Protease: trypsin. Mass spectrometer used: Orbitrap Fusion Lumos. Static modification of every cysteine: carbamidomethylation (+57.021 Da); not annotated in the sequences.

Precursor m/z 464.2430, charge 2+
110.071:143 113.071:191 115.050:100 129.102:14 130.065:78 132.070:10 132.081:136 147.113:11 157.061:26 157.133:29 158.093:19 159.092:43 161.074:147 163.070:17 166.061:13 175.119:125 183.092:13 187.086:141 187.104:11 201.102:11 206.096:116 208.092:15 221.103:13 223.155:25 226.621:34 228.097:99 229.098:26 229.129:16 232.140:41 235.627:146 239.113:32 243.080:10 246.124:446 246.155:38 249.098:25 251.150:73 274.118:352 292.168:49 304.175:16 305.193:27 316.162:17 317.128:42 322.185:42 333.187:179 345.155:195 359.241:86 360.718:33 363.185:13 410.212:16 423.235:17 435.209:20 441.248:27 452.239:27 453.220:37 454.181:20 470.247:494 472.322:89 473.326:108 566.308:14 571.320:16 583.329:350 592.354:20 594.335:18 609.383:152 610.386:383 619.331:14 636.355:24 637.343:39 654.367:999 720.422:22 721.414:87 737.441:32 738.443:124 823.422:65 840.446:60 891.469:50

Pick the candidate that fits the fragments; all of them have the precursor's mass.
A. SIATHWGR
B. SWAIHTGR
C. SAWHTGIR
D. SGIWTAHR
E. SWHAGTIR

Answer: B

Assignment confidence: 99%
Peaks accounted for: 175.119 [y1]; 232.140 [y2]; 333.187 [y3]; 470.247 [y4]; 235.627 [y4++]; 583.329 [y5]; 292.168 [y5++]; 654.367 [y6]; 840.446 [y7]; 274.118 [b2]; 345.155 [b3]; 158.093 [y1-NH3]; 316.162 [y3-NH3]; 452.239 [y4-H2O]; 453.220 [y4-NH3]; 226.621 [y4-H2O++]; 566.308 [y5-NH3]; 636.355 [y6-H2O]; 637.343 [y6-NH3]; 823.422 [y7-NH3]; 246.124 [a2]; 221.103 [internal HT-H2O]; 223.155 [internal IH-CO]; 239.113 [internal HT]; 251.150 [internal IH]; 322.185 [internal AIH]; 423.235 [internal AIHT]; 110.071 [immonium H]; 159.092 [immonium W]